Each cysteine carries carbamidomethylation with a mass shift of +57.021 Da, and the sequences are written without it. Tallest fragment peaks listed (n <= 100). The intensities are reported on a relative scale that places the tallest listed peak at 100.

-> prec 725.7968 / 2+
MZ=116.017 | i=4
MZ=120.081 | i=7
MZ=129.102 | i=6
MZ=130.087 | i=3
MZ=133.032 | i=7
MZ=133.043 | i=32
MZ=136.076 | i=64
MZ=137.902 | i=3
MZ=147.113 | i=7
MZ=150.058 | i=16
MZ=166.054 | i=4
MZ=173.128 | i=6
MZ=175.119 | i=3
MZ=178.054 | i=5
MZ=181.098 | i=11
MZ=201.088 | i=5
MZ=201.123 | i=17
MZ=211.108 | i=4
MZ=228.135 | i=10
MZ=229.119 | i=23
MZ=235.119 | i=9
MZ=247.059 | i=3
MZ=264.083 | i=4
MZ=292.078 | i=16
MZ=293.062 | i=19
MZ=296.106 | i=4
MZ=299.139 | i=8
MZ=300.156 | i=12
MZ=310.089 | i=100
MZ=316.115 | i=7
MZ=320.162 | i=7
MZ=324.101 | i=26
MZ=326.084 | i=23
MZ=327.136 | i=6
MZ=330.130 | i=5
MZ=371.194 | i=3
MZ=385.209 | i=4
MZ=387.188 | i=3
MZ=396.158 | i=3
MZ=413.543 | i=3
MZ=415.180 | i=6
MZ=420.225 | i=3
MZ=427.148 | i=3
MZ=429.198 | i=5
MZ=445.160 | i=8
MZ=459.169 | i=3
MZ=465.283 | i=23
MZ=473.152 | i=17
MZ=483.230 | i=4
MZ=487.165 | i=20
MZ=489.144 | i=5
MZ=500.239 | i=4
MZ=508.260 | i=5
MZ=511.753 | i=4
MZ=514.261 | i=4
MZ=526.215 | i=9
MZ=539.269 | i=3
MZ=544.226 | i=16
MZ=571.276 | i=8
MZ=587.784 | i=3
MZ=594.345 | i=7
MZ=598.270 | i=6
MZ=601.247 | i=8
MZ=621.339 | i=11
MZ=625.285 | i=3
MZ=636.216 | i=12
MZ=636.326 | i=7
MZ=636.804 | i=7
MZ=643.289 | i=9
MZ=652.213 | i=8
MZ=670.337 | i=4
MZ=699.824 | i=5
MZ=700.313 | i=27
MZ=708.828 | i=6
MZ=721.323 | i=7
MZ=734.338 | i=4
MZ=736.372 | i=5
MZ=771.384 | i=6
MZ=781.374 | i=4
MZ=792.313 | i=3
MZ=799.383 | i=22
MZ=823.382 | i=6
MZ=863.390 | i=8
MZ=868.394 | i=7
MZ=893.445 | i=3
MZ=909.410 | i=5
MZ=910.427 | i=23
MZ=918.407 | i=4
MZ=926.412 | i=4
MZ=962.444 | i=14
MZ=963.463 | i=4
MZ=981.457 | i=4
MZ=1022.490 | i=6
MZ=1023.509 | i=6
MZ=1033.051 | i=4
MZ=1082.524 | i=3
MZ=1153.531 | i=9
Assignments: 166.054 is y1; 326.084 is y2; 489.144 is y3; 652.213 is y4; 229.119 is b2; 300.156 is b3; 429.198 is b4; 544.226 is b5; 643.289 is b6; 700.313 is b7; 799.383 is b8; 962.444 is b9; 211.108 is b2-H2O; 526.215 is b5-H2O; 625.285 is b6-H2O; 781.374 is b8-H2O; 201.123 is a2; 771.384 is a8; 316.115 is int(AED); 320.162 is int(GVY); 330.130 is int(EAE); 371.194 is int(DVGV); 415.180 is int(AEDV); 445.160 is int(EAED); 487.165 is int(YYC); 133.043 is immonium C(cam); 136.076 is immonium Y
Hits:
1) VEAEDVGVYYCM(ox)	confident
Formula: C62H91N13O23S2
Theoretical neutral mass: 1449.5792 Da
Precursor mass error: -0.1 ppm
Bonds covered: 10 of 11
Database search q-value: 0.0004
Neutral mass: 1449.579 Da
Termini: one end was not made by the enzyme
Residues whose order the peaks leave open: V1-E2

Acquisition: The sample under study is from Homo sapiens. Conditions of this sample: strain: HEK293T; material: cell lysate immunoprecipitate; genotype: overexpression of tagged ZMYND8, ubiquitin and SPOP. Protease for the digest: trypsin. For these measurements the instrument was LTQ Orbitrap Elite. Processing: isotope clusters collapsed and converted to charge 1; other peaks left as measured.